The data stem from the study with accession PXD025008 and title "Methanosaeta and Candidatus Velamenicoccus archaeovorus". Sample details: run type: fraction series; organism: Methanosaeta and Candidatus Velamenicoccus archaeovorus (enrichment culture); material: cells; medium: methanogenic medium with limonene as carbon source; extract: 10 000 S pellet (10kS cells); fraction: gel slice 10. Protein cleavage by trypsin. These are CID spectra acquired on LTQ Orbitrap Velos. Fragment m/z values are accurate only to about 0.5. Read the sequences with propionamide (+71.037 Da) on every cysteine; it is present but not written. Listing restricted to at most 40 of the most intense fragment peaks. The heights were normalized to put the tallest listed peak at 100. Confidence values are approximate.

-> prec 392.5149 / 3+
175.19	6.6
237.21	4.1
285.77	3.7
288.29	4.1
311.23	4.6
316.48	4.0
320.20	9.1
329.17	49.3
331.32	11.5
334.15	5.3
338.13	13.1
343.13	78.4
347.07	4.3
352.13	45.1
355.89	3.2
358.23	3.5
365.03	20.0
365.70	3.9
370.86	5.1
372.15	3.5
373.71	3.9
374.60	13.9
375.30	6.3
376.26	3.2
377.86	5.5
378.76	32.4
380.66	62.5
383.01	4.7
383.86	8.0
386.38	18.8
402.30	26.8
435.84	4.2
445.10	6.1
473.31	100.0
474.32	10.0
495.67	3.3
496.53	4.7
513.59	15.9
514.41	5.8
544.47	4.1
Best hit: M[+15.9949]HDMTAANLR (likely, 65%) or MHDM[+15.9949]TAANLR (long shot, 35%)
The peaks do not settle the modification site.
Observed mass: 1174.523 Da
Assignments, assuming the first:
y1: 175.19
y2: 288.29
y3: 402.30
y4: 473.31
y5: 544.47
b6++: 352.13
b6-H2O++: 343.13
b7-H2O++: 378.76
a3: 372.15
y4 isotope: 474.32